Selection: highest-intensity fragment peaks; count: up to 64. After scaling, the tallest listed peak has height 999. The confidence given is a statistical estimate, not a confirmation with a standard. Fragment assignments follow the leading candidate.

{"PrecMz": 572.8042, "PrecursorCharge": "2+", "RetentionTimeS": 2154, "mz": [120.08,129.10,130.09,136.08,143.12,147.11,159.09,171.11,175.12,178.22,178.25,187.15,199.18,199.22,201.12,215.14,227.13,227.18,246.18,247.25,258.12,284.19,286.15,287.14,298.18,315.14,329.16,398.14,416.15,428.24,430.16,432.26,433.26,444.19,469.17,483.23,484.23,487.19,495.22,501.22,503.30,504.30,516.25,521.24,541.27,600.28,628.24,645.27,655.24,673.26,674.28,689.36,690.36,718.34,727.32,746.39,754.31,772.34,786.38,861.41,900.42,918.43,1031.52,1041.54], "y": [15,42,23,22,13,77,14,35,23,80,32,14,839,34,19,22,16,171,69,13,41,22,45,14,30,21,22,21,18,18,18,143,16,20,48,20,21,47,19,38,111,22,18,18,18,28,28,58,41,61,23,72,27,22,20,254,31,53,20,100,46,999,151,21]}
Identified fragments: y1-H2O = 129.10, y1-NH3 = 130.09, int(LG-CO) = 143.12, y1 = 147.11, W immonium = 159.09, int(LG) = 171.11, a2 = 199.18, b2 = 227.18, y2 = 246.18, b3 = 284.19, int(AAW) = 329.16, y3 = 432.26, y4 = 503.30, y10++ = 516.25, y6 = 689.36, y7 = 746.39, y8 = 861.41, y9-H2O = 900.42, y9 = 918.43, y10 = 1031.52
Peptide: LLGDGN[Deamidated]AAWVK [95%]
Mods: deamidation on N6; Calculated monoisotopic mass: 1143.5924 Da; Error: +1.2 ppm; Share of listed intensity explained: 72%; Backbone bonds with an ion: 9 of 10; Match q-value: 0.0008; Measured neutral mass: 1143.594 Da

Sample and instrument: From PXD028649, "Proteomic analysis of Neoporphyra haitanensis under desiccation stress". Derived from Pyropia haitanensis. The study asks how the intertidal red alga Neoporphyra haitanensis responds at the protein level to desiccation and rehydration cycling. Thalli were air-dried to set relative water contents and then rehydrated. These runs compare fully hydrated thalli with thalli dried to 5% relative water content, using label-free proteomics. Sample details: material: thalli; treatment: desiccation to 5% relative water content. The protease here was trypsin. These are HCD spectra acquired on Orbitrap Fusion Lumos.